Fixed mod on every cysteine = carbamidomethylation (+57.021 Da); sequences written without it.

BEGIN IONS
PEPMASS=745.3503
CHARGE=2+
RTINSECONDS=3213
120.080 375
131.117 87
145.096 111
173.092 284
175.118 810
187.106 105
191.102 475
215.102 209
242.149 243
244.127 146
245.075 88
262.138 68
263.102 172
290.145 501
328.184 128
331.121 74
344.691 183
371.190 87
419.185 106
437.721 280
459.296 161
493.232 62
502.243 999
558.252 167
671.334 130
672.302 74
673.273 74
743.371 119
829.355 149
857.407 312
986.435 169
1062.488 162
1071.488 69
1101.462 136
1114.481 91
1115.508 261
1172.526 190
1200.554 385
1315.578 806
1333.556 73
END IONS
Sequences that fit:
1. [Gln->pyro-Glu]-QIFDEGELREDR 0.99
Molecular formula: C63H96N18O24
Calculated mass: 1488.6845 Da
Precursor mass error: +1.0 ppm
Explained intensity: 54%
Bond coverage: 6 of 11
From protein: Thymidylate synthase (SMACR_05698, A0A8S8ZU25)
Position in protein: 36-47
Protein's organism: Sordaria macrospora
Annotation: 120.080: imm. F | 175.118: y1 | 245.075: internal DE | 263.102: internal FD | 290.145: y2 | 419.185: y3 | 437.721: y7(2+) | 493.232: y8-H2O(2+) | 502.243: y8(2+) | 673.273: b6 | 857.407: y7-NH3 | 1200.554: b10 | 1315.578: b11

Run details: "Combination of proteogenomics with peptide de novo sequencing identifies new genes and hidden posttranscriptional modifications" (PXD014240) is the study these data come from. The sample originates from Sordaria macrospora. Sample conditions: strain: R19027 (wild type); genotype: wild type; genome: PRJNA391581; material: mycelium; time: 7 days; medium: BMM liquid medium; method: trypsin digestion, pH 8. Protease for the digest: trypsin.